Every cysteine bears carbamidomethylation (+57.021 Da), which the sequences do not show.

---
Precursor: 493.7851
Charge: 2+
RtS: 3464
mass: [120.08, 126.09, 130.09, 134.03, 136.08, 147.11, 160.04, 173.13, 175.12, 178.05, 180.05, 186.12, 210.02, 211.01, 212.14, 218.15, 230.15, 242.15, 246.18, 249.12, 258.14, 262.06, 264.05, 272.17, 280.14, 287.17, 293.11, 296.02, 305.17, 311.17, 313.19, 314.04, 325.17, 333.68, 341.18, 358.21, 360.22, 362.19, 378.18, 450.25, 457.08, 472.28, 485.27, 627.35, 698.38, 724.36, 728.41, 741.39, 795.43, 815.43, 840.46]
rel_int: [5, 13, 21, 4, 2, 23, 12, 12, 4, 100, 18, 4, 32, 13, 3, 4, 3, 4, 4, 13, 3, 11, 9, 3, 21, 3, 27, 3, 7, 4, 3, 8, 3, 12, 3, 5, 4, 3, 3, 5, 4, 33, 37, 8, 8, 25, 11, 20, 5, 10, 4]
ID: QKDLAAAAAK, probability 80%
Precursor neutral mass: 985.556 Da
Peaks accounted for: 147.11 = y1, 218.15 = y2, 360.22 = y4, 485.27 = b4, 698.38 = b7, 840.46 = b9, 130.09 = y1-17, 305.17 = b6-18^2+, 341.18 = b7-17^2+

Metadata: Species sampled: Homo sapiens. Enzymatic digestion was performed using trypsin. The mass spectrometer used for acquisition was Q Exactive.